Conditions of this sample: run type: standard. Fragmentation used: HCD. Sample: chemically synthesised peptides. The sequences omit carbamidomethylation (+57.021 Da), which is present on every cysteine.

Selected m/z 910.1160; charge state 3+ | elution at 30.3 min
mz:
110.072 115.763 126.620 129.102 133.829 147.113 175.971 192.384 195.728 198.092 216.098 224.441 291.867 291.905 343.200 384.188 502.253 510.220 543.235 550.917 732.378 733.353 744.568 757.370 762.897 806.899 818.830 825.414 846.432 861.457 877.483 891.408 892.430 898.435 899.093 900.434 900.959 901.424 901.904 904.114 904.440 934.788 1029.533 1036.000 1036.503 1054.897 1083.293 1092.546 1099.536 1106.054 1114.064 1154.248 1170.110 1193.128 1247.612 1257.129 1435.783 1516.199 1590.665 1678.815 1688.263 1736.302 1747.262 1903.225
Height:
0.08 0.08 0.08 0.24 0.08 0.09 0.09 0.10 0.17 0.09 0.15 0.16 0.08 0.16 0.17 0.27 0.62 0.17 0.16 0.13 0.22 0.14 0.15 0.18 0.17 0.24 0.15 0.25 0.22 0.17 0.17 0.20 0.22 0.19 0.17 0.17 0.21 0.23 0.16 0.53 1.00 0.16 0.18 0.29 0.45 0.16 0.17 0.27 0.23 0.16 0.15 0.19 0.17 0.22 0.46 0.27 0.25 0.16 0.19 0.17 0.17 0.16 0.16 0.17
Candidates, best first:
1) QSESLLTKNDVHEPHLFHNPEEK, high
PTMs: none; Monoisotopic mass: 2727.3253 Da; Measured neutral mass: 2727.326 Da; Order not fixed by the main ion series: Q1-S2, E3-L5, T7-D10, H12-E13, P14-L16, F17-N19, P20-E22
Marked peaks: 904.440 p-NH3 3+; 502.253 y4; 904.114 p-H2O 3+; 1247.612 y10; 1036.503 y17 2+ M+1; 1036.000 y17 2+; 1257.129 y21 2+; 1092.546 y18 2+; 806.899 y13 2+; 129.102 y1-H2O; 1099.536 b10-NH3; 757.370 y12 2+; 900.434 y7; 216.098 b2; 1114.064 b19 2+; 147.113 y1; 110.072 Imm-H